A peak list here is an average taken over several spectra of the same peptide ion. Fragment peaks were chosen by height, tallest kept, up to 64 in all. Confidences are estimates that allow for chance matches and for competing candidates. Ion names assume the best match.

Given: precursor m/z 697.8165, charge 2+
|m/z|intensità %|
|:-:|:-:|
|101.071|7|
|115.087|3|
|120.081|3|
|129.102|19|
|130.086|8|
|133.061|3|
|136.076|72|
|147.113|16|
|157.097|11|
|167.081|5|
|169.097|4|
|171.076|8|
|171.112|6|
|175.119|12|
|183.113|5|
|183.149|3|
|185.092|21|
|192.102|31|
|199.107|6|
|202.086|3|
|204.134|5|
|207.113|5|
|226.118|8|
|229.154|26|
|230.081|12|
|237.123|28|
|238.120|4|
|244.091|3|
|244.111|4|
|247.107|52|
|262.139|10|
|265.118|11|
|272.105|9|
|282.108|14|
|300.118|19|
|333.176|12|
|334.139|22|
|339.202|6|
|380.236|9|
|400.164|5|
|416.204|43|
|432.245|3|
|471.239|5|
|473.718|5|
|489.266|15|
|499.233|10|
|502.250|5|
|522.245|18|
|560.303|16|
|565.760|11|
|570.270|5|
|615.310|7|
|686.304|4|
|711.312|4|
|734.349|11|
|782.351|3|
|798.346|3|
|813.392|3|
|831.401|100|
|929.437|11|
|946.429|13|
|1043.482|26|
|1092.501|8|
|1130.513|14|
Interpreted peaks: 147.113 = y1 +K; 262.139 = y2 +D; 333.176 = y3 +A; 432.245 = y4 +V; 489.266 = y5 +G; 560.303 = y6 +A; 734.349 = y7 +C[Propionamide]; 831.401 = y8 +P; 416.204 = y8++; 946.429 = y9 +D; 473.718 = y9++; 1043.482 = y10 +P; 522.245 = y10++; 1130.513 = y11 +S; 565.760 = y11++; 265.118 = b2 +YT; 129.102 = y1-H2O; 130.086 = y1-NH3; 813.392 = y8-H2O; 247.107 = b2-H2O; 334.139 = b3-H2O; 237.123 = a2; 157.097 = internal GV; 167.081 = internal SP-H2O; 171.112 = internal VA; 185.092 = internal SP; 244.111 = internal PC[Propionamide]-CO; 272.105 = internal PC[Propionamide]; 282.108 = internal SPD-H2O; 300.118 = internal SPD; 400.164 = internal PC[Propionamide]AG; 499.233 = internal PC[Propionamide]AGV; 570.270 = internal PC[Propionamide]AGVA; 136.076 = immonium Y
Putative peptide: YTSPDPC[Propionamide]AGVADK (99%)
Mods: propionamide on C7 | Matched intensity: 75% | Backbone bonds with an ion: 11 of 12 | Species: Escherichia coli | Order not fixed by the main ion series: Y1-T2

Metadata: Sample source (organism): Escherichia coli. Fragmentation = HCD.